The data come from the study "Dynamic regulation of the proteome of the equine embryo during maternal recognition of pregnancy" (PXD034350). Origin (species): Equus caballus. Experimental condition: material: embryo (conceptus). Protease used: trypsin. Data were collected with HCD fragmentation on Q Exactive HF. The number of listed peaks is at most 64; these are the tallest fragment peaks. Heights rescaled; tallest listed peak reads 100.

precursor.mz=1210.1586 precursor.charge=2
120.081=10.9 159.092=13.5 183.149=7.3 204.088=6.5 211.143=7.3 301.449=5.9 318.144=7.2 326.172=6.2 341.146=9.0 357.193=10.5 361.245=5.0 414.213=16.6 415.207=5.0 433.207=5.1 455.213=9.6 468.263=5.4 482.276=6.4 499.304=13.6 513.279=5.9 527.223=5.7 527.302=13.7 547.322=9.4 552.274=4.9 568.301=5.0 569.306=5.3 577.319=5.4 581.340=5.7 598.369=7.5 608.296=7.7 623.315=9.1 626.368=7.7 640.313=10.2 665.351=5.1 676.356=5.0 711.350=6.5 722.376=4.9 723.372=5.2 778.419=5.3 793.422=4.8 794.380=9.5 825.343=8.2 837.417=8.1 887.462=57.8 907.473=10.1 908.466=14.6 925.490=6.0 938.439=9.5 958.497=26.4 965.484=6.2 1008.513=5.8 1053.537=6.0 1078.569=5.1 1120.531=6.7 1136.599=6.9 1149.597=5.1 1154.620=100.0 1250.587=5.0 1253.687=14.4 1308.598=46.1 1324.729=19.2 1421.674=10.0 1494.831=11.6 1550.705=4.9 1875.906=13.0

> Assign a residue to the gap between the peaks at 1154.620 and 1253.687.
Here the gap is 99.067, a match for valine (V) with its residue mass of 99.068.

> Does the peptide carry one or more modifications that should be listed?
No modifications to list.

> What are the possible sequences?
GLWGLVNNAGIAVPVAPNEWLTK
Match probability: 0.99

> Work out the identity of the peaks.
159.09 -> imm(W), 341.15 -> internal PNE, 357.19 -> b(3), 361.25 -> y(3), 414.21 -> b(4), 499.30 -> a(5), 527.22 -> internal PNEW, 527.30 -> b(5), 547.32 -> y(4), 598.37 -> a(6), 626.37 -> b(6), 640.31 -> internal PNEWL, 837.42 -> b(8)-NH3, 887.46 -> y(7), 907.47 -> b(9)-H2O, 908.47 -> b(9)-NH3, 925.49 -> b(9), 958.50 -> y(8), 965.48 -> b(10)-NH3, 1078.57 -> b(11)-NH3, 1136.60 -> y(10)-H2O, 1149.60 -> b(12)-NH3, 1154.62 -> y(10), 1253.69 -> y(11), 1324.73 -> y(12), 1494.83 -> y(14)

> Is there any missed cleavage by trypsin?
Missed cleavages: none.

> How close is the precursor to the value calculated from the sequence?
-1.4 ppm, based on a calculated m/z of 1210.1603.

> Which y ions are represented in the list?
y3, y4, y7, y8, y10, y11, y12 and y14.

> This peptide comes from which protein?
Retinol dehydrogenase 16 (LOC100049926, F6TI41), residues 105 to 127.